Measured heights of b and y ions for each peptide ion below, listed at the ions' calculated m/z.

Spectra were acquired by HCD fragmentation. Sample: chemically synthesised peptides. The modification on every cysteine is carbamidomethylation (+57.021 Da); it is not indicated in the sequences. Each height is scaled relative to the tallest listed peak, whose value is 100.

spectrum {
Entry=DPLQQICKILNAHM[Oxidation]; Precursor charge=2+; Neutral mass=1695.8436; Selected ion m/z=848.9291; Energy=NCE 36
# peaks
166.053/28 (y1)
213.087/74 (b2)
303.112/100 (y2)
326.171/76 (b3)
374.149/28 (y3)
454.230/70 (b4)
488.192/39 (y4)
582.288/65 (b5)
601.276/39 (y5)
622.318/5 (y10++)
662.358/3 (b11++)
686.347/16 (y11++)
695.372/42 (b6)
697.877/4 (b12++)
714.360/20 (y6)
742.889/8 (y12++)
766.406/10 (b13++)
791.416/53 (y13++)
842.455/13 (y7)
855.403/10 (b7)
983.498/5 (b8)
1002.486/33 (y8)
1096.582/17 (b9)
1115.570/24 (y9)
1209.666/6 (b10)
1243.629/13 (y10)
1323.709/5 (b11)
1371.687/6 (y11)
1394.746/7 (b12)
}

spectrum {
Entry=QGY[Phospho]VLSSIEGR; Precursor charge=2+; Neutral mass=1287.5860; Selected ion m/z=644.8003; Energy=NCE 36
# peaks
175.119/14 (y1)
186.087/8 (b2)
232.140/36 (y2)
361.183/17 (y3)
429.117/10 (b3)
474.267/10 (y4)
528.185/1 (b4)
561.299/34 (y5)
648.331/100 (y6)
761.415/68 (y7)
860.484/26 (y8)
1103.513/9 (y9)
1160.535/9 (y10)
}

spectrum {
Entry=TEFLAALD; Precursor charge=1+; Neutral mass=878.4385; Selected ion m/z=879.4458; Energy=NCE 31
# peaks
231.098/72 (b2)
247.129/14 (y2)
378.166/100 (b3)
491.250/16 (b4)
562.287/34 (b5)
633.324/23 (b6)
}

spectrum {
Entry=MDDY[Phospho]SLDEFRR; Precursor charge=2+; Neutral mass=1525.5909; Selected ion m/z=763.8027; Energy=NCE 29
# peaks
175.119/28 (y1)
362.102/4 (b3)
461.741/19 (y7++)
478.288/13 (y3)
583.255/76 (y8++)
605.131/14 (b4)
607.331/44 (y4)
640.769/100 (y9++)
692.163/3 (b5)
698.282/21 (y10++)
722.358/12 (y5)
920.274/18 (b7)
922.474/4 (y7)
1352.486/13 (b10)
}

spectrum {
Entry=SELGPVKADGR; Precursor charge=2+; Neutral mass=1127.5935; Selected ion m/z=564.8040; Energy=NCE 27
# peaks
217.082/40 (b2)
232.140/85 (y2)
330.166/10 (b3)
371.714/20 (y7++)
387.187/5 (b4)
400.225/60 (y8++)
418.204/10 (y4)
456.767/100 (y9++)
521.288/5 (y10++)
546.299/15 (y5)
742.421/30 (y7)
799.442/35 (y8)
897.468/50 (b9)
912.526/15 (y9)
}

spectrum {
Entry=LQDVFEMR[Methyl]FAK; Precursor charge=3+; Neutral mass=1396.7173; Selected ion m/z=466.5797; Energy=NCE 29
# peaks
147.113/19 (y1)
218.150/4 (y2)
242.150/28 (b2)
333.691/8 (y5++)
357.177/10 (b3)
365.218/3 (y3)
398.213/8 (y6++)
471.747/82 (y7++)
521.281/36 (y8++)
535.335/11 (y4)
578.795/100 (y9++)
642.824/41 (y10++)
666.376/33 (y5)
795.418/48 (y6)
942.487/70 (y7)
1041.555/10 (y8)
}